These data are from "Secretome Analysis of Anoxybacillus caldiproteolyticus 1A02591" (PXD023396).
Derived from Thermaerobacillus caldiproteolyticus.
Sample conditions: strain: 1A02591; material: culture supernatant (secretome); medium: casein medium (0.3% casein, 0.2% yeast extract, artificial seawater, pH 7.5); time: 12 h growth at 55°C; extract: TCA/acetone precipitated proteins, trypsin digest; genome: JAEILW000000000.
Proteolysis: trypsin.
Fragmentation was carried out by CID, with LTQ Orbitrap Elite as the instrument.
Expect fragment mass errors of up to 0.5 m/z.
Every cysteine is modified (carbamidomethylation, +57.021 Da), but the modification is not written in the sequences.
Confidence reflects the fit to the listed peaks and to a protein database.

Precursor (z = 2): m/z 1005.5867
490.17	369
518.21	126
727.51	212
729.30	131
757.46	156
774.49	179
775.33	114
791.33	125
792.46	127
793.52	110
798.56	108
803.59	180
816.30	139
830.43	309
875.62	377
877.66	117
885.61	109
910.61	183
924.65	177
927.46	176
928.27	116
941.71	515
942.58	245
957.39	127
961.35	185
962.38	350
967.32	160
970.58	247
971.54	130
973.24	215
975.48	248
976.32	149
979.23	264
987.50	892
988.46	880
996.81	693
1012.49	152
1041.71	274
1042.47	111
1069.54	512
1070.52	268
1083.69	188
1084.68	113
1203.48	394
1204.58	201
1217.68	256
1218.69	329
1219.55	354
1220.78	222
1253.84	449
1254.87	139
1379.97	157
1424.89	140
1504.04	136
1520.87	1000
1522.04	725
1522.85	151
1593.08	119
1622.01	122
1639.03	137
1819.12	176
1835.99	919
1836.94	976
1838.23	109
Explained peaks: y8 (941.71), y9 +A (1012.49), y10 +A (1083.69), y12 +GL (1253.84), y15 +PGI (1520.87), b4 (490.17), b7 +PGI (757.46), b9 +GL (927.46), b11 +AA (1069.54), b18 (1835.99), b9-NH3 (910.61), b18-NH3 (1819.12), a7 (729.30), a10 (970.58), p-H2O^2 (996.81), b9 isotope (928.27), y8 isotope (942.58), b11 isotope (1070.52), y10 isotope (1084.68), y12 isotope (1254.87), y15 isotope (1522.04), b18 isotope (1836.94)
Top hit: YGLRPGIGLAAPQINVSKR (0.90)
Modified residues: none
Molecular formula: C90H152N28O24
Theoretical neutral mass: 2009.1534 Da
Error: +2.7 ppm
Intensity explained: 48%
Protein match: Peptide deformylase (def, A0A7V9Z562)
Stretches of unproven order: Y1-R4, P5-I7, G8-L9, P12-K18